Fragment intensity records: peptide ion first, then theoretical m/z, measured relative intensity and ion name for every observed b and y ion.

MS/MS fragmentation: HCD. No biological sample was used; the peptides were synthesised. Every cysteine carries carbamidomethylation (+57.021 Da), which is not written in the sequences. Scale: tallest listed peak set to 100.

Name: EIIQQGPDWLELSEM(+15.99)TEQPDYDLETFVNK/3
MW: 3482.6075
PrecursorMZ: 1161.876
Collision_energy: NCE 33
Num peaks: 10
147.113 36 y1
243.134 54 b2
261.156 43 y2
356.218 17 b3
360.224 18 y3
507.293 17 y4
608.340 48 y5
737.383 33 y6
1067.516 22 b9
1340.637 100 y11

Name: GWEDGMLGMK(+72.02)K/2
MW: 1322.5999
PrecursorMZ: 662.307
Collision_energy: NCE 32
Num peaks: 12
147.113 99 y1
244.108 100 b2
324.691 5 y5^2+
347.229 56 y2
373.151 63 b3
488.178 14 b4
535.291 47 y4
648.375 31 y5
779.415 14 y6
836.437 33 y7
951.464 27 y8
1080.506 55 y9

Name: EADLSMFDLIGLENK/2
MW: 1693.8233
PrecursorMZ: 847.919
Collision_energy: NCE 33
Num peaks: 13
147.113 75 y1
201.087 15 b2
261.156 57 y2
316.114 67 b3
390.198 30 y3
503.282 19 y4
560.304 100 y5
673.388 48 y6
786.472 31 y7
901.499 31 y8
1048.567 43 y9
1179.608 43 y10
1266.640 52 y11

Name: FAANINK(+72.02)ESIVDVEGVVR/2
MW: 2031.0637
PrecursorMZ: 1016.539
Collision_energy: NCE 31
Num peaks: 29
175.119 44 y1
219.113 36 b2
274.187 21 y2
290.150 8 b3
373.256 4 y3
404.193 68 b4
430.277 34 y4
517.277 31 b5
559.320 52 y5
658.388 32 y6
701.383 11 y12^2+
758.404 7 y13^2+
773.415 73 y7
801.904 8 b14^2+
814.946 3 y14^2+
831.436 22 b7
872.484 89 y8
907.486 1 y16^2+
960.479 15 b8
985.568 59 y9
1047.510 9 b9
1072.600 100 y10
1160.595 13 b10
1201.642 74 y11
1401.758 47 y12
1515.801 41 y13
1628.885 11 y14
1659.822 4 b15
1758.891 5 b16

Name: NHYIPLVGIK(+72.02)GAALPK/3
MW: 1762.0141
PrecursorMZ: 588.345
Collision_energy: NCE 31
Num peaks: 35
147.113 26 y1
244.166 88 y2
250.166 1 y5^2+
252.109 27 b2
264.632 1 b4^2+
313.158 23 b5^2+
357.250 11 y3
369.700 5 b6^2+
378.734 19 y7^2+
415.172 48 b3
419.235 5 b7^2+
435.276 8 y8^2+
447.745 6 b8^2+
463.787 2 y9^2+
504.287 1 b9^2+
528.257 100 b4
556.345 59 y6
604.345 1 b10^2+
625.309 14 b5
632.856 3 b11^2+
668.375 2 b12^2+
703.893 4 b13^2+
738.393 48 b6
756.461 44 y7
756.463 44 y14^2+
760.435 2 b14^2+
837.462 9 b7
869.545 6 y8
894.483 31 b8
926.567 44 y9
1007.567 15 b9
1025.635 9 y10
1138.719 1 y11
1207.683 1 b10
1406.779 1 b13

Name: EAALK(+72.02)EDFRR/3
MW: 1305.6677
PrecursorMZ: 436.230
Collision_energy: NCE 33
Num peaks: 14
175.119 37 y1
201.087 5 b2
239.648 51 y3^2+
297.161 9 y4^2+
361.683 21 y5^2+
461.741 100 y6^2+
478.288 9 y3
518.283 70 y7^2+
553.801 62 y8^2+
589.320 10 y9^2+
593.315 31 y4
714.367 2 b6
722.358 4 y5
922.474 2 y6